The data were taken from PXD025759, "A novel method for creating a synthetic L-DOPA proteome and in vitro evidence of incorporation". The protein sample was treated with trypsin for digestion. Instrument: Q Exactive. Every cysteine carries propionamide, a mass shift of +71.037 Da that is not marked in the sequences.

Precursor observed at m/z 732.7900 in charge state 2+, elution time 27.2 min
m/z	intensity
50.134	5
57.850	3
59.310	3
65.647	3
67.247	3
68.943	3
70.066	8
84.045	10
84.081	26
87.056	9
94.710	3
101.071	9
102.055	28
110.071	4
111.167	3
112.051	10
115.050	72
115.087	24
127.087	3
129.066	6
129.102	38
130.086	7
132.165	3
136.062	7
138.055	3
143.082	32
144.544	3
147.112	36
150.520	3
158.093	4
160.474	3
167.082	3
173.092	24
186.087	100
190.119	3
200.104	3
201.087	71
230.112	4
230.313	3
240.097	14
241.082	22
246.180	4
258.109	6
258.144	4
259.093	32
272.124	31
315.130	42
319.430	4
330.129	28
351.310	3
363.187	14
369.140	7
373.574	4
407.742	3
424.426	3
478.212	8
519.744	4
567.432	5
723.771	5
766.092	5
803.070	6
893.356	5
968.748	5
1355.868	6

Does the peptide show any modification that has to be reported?
Yes; carbamylation on the N-terminus.

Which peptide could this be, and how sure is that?
[Carbamyl]-AAEEQGDDQDSEK
Estimated confidence: 90%

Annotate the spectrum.
84.045 [Imm-E-H2O], 84.081 [Imm-K-NH3], 87.056 [a1], 101.071 [Imm-Q], 102.055 [Imm-E], 115.050 [b1], 129.102 [y1-H2O], 130.086 [y1-NH3], 147.112 [y1], 158.093 [a2], 186.087 [b2], 258.144 [y2-H2O], 315.130 [b3], 330.129 [AEE internal], 363.187 [y3], 478.212 [y4], 893.356 [y8]

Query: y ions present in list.
y1, y3, y4 and y8.